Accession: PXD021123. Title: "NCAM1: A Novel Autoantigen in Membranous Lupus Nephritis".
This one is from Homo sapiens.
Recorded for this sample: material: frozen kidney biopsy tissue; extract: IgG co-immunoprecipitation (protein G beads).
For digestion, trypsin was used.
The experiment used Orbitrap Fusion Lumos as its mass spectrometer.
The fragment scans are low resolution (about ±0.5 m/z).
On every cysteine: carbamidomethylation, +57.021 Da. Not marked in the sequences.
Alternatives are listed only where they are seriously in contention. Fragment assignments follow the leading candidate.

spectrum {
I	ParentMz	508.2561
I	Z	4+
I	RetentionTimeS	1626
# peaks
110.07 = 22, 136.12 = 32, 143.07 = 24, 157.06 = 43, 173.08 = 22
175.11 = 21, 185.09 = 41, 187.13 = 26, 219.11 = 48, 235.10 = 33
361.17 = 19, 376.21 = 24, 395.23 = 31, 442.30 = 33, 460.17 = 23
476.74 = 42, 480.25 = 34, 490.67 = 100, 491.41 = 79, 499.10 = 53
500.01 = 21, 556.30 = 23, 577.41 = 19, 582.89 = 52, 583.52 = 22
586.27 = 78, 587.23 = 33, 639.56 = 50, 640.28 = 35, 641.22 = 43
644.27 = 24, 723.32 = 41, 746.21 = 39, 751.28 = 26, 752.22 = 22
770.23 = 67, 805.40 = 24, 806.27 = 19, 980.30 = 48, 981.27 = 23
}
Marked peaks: [(175.11, "y1"), (361.17, "y2"), (586.27, "y5"), (746.21, "y6"), (442.30, "y7++"), (980.30, "y8"), (490.67, "y8++"), (640.28, "y11++"), (805.40, "y14++"), (582.89, "y15+++"), (185.09, "b2"), (751.28, "b7"), (376.21, "b7++"), (157.06, "a2 or y1-H2O"), (723.32, "b13++ or a7"), (110.07, "immonium H"), (587.23, "y5 isotope"), (981.27, "y8 isotope")]
What it could be:
1) IAVHSQDVSIPHCPAGWR [0.99]
Mods: only the fixed ones
Theoretical neutral mass: 2028.9952 Da
Bonds covered: 10 of 17
From protein: Collagen alpha-2(IV) chain (COL4A2, P08572)
Location: 1600-1617
Protein's organism: Homo sapiens
Residues whose order the peaks leave open: I1-A2, S5-D7, V8-I10, P14-G16